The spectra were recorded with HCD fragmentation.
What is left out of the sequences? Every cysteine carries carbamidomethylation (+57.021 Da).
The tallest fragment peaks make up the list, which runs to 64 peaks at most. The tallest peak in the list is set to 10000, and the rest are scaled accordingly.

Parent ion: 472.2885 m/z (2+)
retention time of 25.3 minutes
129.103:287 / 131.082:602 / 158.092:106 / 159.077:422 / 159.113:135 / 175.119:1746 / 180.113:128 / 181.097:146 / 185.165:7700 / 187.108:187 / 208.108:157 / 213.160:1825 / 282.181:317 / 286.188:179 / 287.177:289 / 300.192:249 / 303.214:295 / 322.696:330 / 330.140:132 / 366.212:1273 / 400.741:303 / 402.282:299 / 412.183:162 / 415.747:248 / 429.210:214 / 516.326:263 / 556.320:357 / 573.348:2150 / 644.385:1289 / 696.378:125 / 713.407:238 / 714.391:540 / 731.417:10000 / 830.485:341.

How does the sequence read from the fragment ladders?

Precursor at m/z 472.2885 and 2+, hence neutral mass 942.562 Da.

From the C-terminus, the y series, with water plus one proton (19.018) as its origin:
y1 175.119: +156.101 = R
y2 303.214: +128.095 = K
y3 402.282: +99.068 = V
y4 516.326: +114.044 = N
y5 573.348: +57.022 = G
y6 644.385: +71.037 = A
y7 731.417: +87.032 = S
y8 830.485: +99.068 = V
Taking the last y ion from MH+ leaves 113.08 = L/I

b ladder as read from the N-terminus, with a proton (1.007) as the base:
b2 213.160: +212.153 = a gap (could be L/I + V, in either order)
b3 300.192: +87.032 = S

Peptide: LVSAGNVKR | calculated mass: 942.561 Da. Telling L from I takes more than these masses.

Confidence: firm, 99%
Annotated peaks:
| m/z | ion |
|---|---|
| 131.08 | int SA-CO |
| 158.09 | y1-NH3 |
| 159.08 | int SA |
| 159.11 | int VS-CO |
| 175.12 | y1 |
| 185.17 | a2 |
| 187.11 | int VS |
| 213.16 | b2 |
| 282.18 | b3-H2O |
| 286.19 | y2-NH3 |
| 287.18 | y5(2+) |
| 300.19 | b3 |
| 303.21 | y2 |
| 322.70 | y6(2+) |
| 330.14 | int SAGN |
| 366.21 | y7(2+) |
| 402.28 | y3 |
| 415.75 | y8(2+) |
| 516.33 | y4 |
| 556.32 | y5-NH3 |
| 573.35 | y5 |
| 644.39 | y6 |
| 713.41 | y7-H2O |
| 714.39 | y7-NH3 |
| 731.42 | y7 |
| 830.49 | y8 |